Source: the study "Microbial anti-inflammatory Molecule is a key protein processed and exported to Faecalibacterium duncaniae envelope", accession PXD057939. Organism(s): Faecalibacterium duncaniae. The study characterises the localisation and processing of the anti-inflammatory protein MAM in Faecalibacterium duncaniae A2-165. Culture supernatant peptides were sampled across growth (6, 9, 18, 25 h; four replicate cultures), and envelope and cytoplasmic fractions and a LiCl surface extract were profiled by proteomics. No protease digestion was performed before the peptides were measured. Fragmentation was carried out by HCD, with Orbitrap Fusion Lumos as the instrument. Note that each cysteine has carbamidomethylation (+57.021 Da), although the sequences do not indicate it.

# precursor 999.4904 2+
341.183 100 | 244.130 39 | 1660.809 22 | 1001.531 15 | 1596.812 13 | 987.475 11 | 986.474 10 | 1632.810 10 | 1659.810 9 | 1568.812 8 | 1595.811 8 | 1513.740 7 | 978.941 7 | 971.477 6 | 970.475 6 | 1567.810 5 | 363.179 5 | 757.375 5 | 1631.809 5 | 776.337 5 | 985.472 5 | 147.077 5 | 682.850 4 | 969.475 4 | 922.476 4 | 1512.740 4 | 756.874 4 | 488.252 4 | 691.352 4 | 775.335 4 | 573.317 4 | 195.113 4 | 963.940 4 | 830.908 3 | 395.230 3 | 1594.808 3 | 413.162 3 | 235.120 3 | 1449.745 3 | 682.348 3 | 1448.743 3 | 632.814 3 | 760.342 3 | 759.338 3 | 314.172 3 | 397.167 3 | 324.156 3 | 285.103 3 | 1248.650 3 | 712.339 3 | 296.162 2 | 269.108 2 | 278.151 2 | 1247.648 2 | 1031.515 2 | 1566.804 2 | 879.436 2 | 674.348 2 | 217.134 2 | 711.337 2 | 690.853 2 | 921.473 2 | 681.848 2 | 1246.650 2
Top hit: MHQPHQPLPPTVM[Oxidation]FPPQ - medium; alternatively M[Oxidation]HQPHQPLPPTVMFPPQ - very low
Protein match: Beta-casein (CSN2, P02666)
Protein positions: 159-175
Measured neutral mass: 1996.966 Da
Marked peaks, taking the likeliest candidate:
y(3)	341.183
y(2)	244.130
internal HQP	363.179
y(1)	147.077
b(12)++ iso1	682.850
b(8)	969.475
y(4)	488.252
internal PHQPL	573.317
internal PPTV	395.230
b(12)++	682.348
b(11)++	632.814
b(6)	759.338
b(3)	397.167
y(3)-NH3	324.156
internal PPT	296.162
b(2)	269.108
internal PPT-H2O	278.151